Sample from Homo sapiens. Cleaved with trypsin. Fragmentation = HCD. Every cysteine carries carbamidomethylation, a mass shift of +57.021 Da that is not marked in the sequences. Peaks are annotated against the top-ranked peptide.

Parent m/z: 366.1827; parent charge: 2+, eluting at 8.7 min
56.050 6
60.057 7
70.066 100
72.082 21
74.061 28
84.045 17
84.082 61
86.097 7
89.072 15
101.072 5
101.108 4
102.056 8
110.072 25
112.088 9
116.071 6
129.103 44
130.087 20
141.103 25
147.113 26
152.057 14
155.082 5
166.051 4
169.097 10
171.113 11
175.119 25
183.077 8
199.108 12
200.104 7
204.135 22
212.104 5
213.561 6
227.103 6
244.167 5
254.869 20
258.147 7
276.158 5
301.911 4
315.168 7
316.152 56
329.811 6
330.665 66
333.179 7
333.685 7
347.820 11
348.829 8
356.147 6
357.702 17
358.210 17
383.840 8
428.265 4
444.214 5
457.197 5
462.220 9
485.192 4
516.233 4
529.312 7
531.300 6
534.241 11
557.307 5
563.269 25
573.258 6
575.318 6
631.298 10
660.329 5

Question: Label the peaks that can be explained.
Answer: 147.11 is y1 +K | 204.14 is y2 +G | 333.18 is y3 +E | 462.22 is y4 +E | 563.27 is y5 +T | 330.67 is y6^2+ +P | 169.10 is b2 +AP | 129.10 is y1-H2O | 130.09 is y1-NH3 | 315.17 is y3-H2O | 316.15 is y3-NH3 | 444.21 is y4-H2O | 141.10 is a2 | 171.11 is PT-CO internal | 199.11 is PT internal | 457.20 is PTEE internal | 70.07 is P immonium | 74.06 is T immonium | 84.05 is E-H2O immonium | 84.08 is K-NH3 immonium | 101.11 is K immonium | 102.06 is E immonium

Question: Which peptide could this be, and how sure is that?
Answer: APTEEGK
Confidence: 99%

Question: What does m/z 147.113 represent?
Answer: m/z 147.113: y1, the last residue (K), charge 1+.

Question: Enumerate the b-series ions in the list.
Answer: b2.

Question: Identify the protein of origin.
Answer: Small ribosomal subunit protein mS29 (DAP3, P51398), residues 371 to 377.